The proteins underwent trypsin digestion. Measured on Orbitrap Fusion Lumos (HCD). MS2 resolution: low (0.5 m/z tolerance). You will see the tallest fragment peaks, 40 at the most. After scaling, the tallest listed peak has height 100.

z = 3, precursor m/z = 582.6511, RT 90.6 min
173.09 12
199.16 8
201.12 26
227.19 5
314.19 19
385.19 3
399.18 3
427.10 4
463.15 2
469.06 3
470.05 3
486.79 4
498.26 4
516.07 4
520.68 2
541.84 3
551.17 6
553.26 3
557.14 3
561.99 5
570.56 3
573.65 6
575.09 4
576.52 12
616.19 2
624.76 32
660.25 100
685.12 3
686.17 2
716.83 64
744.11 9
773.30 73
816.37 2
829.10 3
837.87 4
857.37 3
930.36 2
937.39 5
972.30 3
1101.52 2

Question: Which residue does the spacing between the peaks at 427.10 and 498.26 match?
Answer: Between the peaks lies a gap of 71.16, matching alanine (A), for which the residue mass is 71.04.

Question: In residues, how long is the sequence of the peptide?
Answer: A total of 16 residues.

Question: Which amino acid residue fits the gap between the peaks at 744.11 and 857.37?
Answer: The residue matching the gap of 113.26 is leucine or isoleucine (L/I), residue mass 113.08.

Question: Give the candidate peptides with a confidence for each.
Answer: AELIAFEDLGAEALRK - confident, 99%

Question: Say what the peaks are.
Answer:
* 173.09 = a2
* 201.12 = b2
* 314.19 = b3
* 427.10 = b4
* 486.79 = y9++
* 498.26 = b5
* 551.17 = y10++
* 576.52 = parent-H2O+++
* 624.76 = y11++
* 660.25 = y12++
* 716.83 = y13++
* 744.11 = y7
* 773.30 = y14++
* 837.87 = y15++
* 857.37 = y8
* 972.30 = y9
* 1101.52 = y10

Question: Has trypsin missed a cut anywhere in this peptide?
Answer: Cleavage was missed after R15, for a total of 1.